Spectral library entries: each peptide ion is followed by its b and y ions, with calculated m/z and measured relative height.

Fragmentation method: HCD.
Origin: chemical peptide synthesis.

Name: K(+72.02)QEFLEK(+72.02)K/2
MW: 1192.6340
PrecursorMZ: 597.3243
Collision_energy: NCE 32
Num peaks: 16
147.113 47 y1
295.181 1 y4²⁺
329.182 83 b2
347.229 96 y2
368.716 1 y5²⁺
458.225 39 b3
476.271 32 y3
497.266 1 y7²⁺
524.271 1 b7²⁺
589.356 35 y4
605.293 9 b4
718.377 5 b5
736.424 51 y5
865.467 100 y6
993.525 29 y7
1047.536 1 b7

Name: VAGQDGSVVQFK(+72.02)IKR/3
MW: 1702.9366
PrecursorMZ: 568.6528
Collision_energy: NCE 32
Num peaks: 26
171.113 75 b2
175.119 48 y1
228.134 11 b3
303.214 18 y2
308.711 1 y4²⁺
356.193 9 b4
382.245 3 y5²⁺
416.298 11 y3
446.274 14 y6²⁺
471.220 4 b5
495.808 29 y7²⁺
545.343 13 y8²⁺
588.859 7 y9²⁺
615.273 1 b7
616.414 20 y4
617.369 47 y10²⁺
674.883 51 y11²⁺
714.342 1 b8
738.912 12 y12²⁺
763.482 29 y5
767.423 100 y13²⁺
802.941 55 y14²⁺
891.541 37 y6
990.609 26 y7
1089.678 2 y8
1176.710 1 y9

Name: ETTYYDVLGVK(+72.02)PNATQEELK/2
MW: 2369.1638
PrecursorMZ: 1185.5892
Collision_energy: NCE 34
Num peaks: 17
147.113 8 y1
231.098 10 b2
260.197 13 y2
332.145 13 b3
389.239 9 y3
495.209 5 b4
518.282 15 y4
646.341 14 y5
747.388 25 y6
773.299 7 b6
818.425 13 y7
872.367 3 b7
932.468 4 y8
1029.521 100 y9
1229.637 22 y10
1385.727 23 y12
1498.811 8 y13

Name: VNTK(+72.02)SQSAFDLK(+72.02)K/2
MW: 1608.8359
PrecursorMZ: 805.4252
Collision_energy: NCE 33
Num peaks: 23
147.113 15 y1
214.119 34 b2
315.166 15 b3
347.229 50 y2
460.313 30 y3
515.282 3 b4
575.340 24 y4
602.314 2 b5
648.346 3 y10²⁺
698.870 2 y11²⁺
722.408 24 y5
730.373 2 b6
793.445 22 y6
817.405 1 b7
880.477 46 y7
888.442 1 b8
1008.536 17 y8
1035.510 1 b9
1095.568 100 y9
1295.684 22 y10
1396.732 16 y11
1463.738 1 b12
1510.775 2 y12

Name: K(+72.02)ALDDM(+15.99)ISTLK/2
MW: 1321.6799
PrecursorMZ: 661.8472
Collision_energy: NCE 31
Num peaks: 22
147.113 31 y1
260.197 9 y2
272.160 100 b2
361.245 14 y3
385.245 49 b3
412.215 1 y7²⁺
438.213 3 b7²⁺
448.277 36 y4
469.729 1 y8²⁺
481.729 1 b8²⁺
500.271 9 b4
526.271 3 y9²⁺
561.361 7 y5
615.298 2 b5
708.396 12 y6
762.334 4 b6
823.423 20 y7
938.450 45 y8
962.450 2 b8
1051.534 65 y9
1122.571 26 y10
1176.582 1 b10

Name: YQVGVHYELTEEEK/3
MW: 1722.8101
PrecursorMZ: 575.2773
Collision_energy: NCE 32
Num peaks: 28
147.113 43 y1
276.155 39 y2
292.129 91 b2
342.677 4 b6²⁺
374.690 1 y6²⁺
391.198 9 b3
405.198 16 y3
448.219 1 b4
488.730 2 b8²⁺
520.743 2 y8²⁺
534.241 16 y4
547.287 11 b5
589.272 69 y9²⁺
595.796 2 b10²⁺
635.288 23 y5
638.806 5 y10²⁺
667.317 44 y11²⁺
684.346 4 b6
716.851 100 y12²⁺
748.372 29 y6
780.881 7 y13²⁺
877.415 31 y7
976.452 2 b8
1040.478 44 y8
1177.537 13 y9
1190.584 1 b10
1276.606 1 y10
1333.627 2 y11

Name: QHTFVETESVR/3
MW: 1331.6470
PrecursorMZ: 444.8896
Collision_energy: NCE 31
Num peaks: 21
137.597 1 y2²⁺
175.119 51 y1
181.113 1 y3²⁺
245.635 1 y4²⁺
257.624 2 b4²⁺
266.125 20 b2
274.187 16 y2
296.158 11 y5²⁺
307.158 5 b5²⁺
361.219 100 y3
367.172 11 b3
371.680 1 b6²⁺
486.725 1 b8²⁺
490.262 65 y4
514.241 34 b4
591.310 89 y5
613.309 29 b5
720.352 33 y6
742.352 13 b6
819.421 1 y7
843.400 2 b7

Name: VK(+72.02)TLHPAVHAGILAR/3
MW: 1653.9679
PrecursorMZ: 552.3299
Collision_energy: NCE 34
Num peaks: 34
175.119 20 y1
201.123 5 b3²⁺
246.156 2 y2
300.192 20 b2
326.195 2 b5²⁺
359.240 3 y3
369.224 23 y7²⁺
374.721 2 b6²⁺
401.239 12 b3
410.240 7 b7²⁺
418.759 5 y8²⁺
454.277 3 y9²⁺
459.774 2 b8²⁺
472.324 2 y4
502.804 42 y10²⁺
528.303 3 b9²⁺
529.346 34 y5
563.822 1 b10²⁺
571.333 20 y11²⁺
592.333 2 b11²⁺
600.383 51 y6
627.875 4 y12²⁺
648.875 1 b12²⁺
651.382 12 b5
678.399 19 y13²⁺
737.442 29 y7
748.435 1 b6
778.457 17 y14²⁺
819.472 10 b7
836.510 13 y8
907.547 14 y9
918.541 14 b8
1004.600 100 y10
1141.659 4 y11

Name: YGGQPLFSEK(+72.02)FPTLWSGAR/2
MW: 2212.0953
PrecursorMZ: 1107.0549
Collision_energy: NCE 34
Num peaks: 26
175.119 34 y1
221.092 30 b2
246.156 2 y2
278.114 14 b3
303.178 10 y3
390.210 19 y4
406.172 19 b4
503.225 5 b5
576.289 25 y5
616.309 8 b6
689.373 6 y6
763.377 4 b7
790.421 5 y7
850.409 4 b8
887.473 100 y8
904.473 4 y15²⁺
1025.523 3 y18²⁺
1034.542 55 y9
1179.568 2 b10
1234.658 36 y10
1326.636 7 b11
1363.700 23 y11
1450.733 68 y12
1597.801 36 y13
1710.885 9 y14
1807.938 29 y15

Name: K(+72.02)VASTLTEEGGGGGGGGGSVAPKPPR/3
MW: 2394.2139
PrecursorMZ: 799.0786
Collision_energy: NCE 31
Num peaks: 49
175.119 24 y1
297.690 16 y5²⁺
300.192 83 b2
333.208 3 y6²⁺
369.224 100 y3
371.229 81 b3
382.742 5 y7²⁺
451.745 3 b8²⁺
454.769 4 y9²⁺
458.261 10 b4
483.280 11 y10²⁺
497.319 4 y4
516.266 1 b9²⁺
540.301 22 y12²⁺
559.309 8 b5
568.812 10 y13²⁺
573.288 4 b11²⁺
594.372 69 y5
597.323 11 y14²⁺
601.799 3 b12²⁺
625.834 13 y15²⁺
654.344 27 y16²⁺
665.409 50 y6
672.393 7 b6
682.855 36 y17²⁺
747.376 33 y18²⁺
764.478 1 y7
773.440 8 b7
811.898 24 y19²⁺
851.510 11 y8
862.422 59 y20²⁺
908.531 3 y9
918.964 16 y21²⁺
965.553 2 y10
969.487 22 y22²⁺
1013.003 39 y23²⁺
1014.006 23 b23²⁺
1048.522 71 y24²⁺
1079.596 23 y12
1088.547 2 b10
1098.056 5 y25²⁺
1136.617 9 y13
1145.568 2 b11
1193.639 19 y14
1250.660 7 y15
1307.682 4 y16
1364.703 16 y17
1493.745 2 y18
1622.788 1 y19

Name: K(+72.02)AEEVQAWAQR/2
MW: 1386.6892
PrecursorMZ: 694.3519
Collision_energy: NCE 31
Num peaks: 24
175.119 27 y1
272.160 75 b2
303.178 12 y2
315.161 1 b5²⁺
316.169 1 y5²⁺
374.215 44 y3
401.203 63 b3
429.733 1 y7²⁺
530.246 31 b4
543.267 4 b9²⁺
560.294 34 y4
594.294 2 y10²⁺
629.314 10 b5
631.331 64 y5
757.373 7 b6
759.390 100 y6
828.410 5 b7
858.458 57 y7
987.501 54 y8
1014.489 3 b8
1085.526 1 b9
1116.543 85 y9
1187.580 45 y10
1213.585 1 b10

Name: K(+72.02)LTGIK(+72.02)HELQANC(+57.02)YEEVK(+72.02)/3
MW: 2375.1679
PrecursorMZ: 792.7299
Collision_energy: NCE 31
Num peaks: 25
110.071 54 y1²⁺
314.207 100 b2
318.202 2 y2
370.179 17 y5²⁺
415.255 97 b3
447.245 21 y3
461.771 5 b7²⁺
472.277 17 b4
526.293 42 b8²⁺
576.288 38 y4
585.361 15 b5
646.864 7 b10²⁺
682.383 25 b11²⁺
739.351 41 y5
739.404 13 b12²⁺
900.951 15 b14²⁺
922.536 3 b7
952.957 19 y14²⁺
965.472 6 b15²⁺
981.467 23 y15²⁺
1051.578 4 b8
1164.662 15 b9
1325.604 9 y10
1363.758 7 b11
1454.647 3 y11

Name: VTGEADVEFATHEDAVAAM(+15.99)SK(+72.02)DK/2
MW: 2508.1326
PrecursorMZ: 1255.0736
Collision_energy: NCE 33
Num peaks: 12
147.113 38 y1
262.140 75 y2
462.256 52 y3
549.288 100 y4
573.251 74 b6
672.320 58 b7
767.360 43 y6
801.362 44 b8
838.398 44 y7
1123.530 79 y10
1252.573 46 y11
1501.644 42 b14

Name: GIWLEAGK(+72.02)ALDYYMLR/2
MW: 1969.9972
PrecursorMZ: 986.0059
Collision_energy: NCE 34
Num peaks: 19
171.113 16 b2
175.119 85 y1
288.203 69 y2
357.192 62 b3
419.243 13 y3
470.276 11 b4
582.307 21 y4
599.319 7 b5
670.356 8 b6
745.370 95 y5
860.397 40 y6
957.495 15 y15²⁺
973.481 40 y7
1044.518 73 y8
1244.634 30 y9
1301.656 100 y10
1372.693 95 y11
1501.736 73 y12
1614.820 26 y13